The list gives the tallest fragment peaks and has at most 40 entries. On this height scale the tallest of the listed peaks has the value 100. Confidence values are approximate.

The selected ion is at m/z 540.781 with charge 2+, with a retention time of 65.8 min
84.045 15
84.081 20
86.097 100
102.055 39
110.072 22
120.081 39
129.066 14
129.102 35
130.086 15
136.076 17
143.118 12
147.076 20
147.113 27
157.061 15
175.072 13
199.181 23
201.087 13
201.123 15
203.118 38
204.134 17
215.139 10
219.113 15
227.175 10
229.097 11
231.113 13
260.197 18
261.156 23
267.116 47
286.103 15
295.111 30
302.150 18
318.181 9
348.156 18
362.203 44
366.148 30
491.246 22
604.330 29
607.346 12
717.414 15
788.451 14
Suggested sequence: SSEAVFAEIK
Estimated confidence: 90%
Modified residues: none
Calculated monoisotopic mass: 1079.5499 Da
Order not shown by the fragments: E3-V5, F6-E8
Assignments: 84.045 imm. E-H2O, 84.081 imm. K-NH3, 86.097 imm. L/I, 102.055 imm. E, 120.081 imm. F, 129.102 y1-H2O, 130.086 y1-NH3, 147.076 a2, 147.113 y1, 157.061 b2-H2O, 175.072 b2, 260.197 y2, 286.103 b3-H2O, 318.181 internal AVF, 348.156 internal FAE, 607.346 y5
Another precursor seems to contribute: M[Oxidation]FAIIETGGK (2+, m/z 541.78): 204.134 y2, 261.156 y3, 295.111 b2, 362.203 y4, 366.148 b3, 491.246 y5, 604.330 y6, 717.414 y7, 788.451 y8

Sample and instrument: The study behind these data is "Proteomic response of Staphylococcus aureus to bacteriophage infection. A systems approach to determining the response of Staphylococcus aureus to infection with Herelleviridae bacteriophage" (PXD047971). Sample source (organism): Staphylococcus aureus. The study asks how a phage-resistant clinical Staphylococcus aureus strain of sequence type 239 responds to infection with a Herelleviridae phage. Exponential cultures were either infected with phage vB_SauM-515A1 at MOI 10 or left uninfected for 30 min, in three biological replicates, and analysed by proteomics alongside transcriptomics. Cells were lysed with lysostaphin and deoxycholate, reduced with TCEP, alkylated with chloroacetamide, precipitated with chloroform-methanol, digested with trypsin and desalted on C18. Analysis was by nanoLC reversed-phase C18 on a Q Exactive HF-X with nano-ESI. Recorded for this sample: strain: SA191REV (sequence type 239); material: cells; medium: LB. Digestion of the proteins employed trypsin.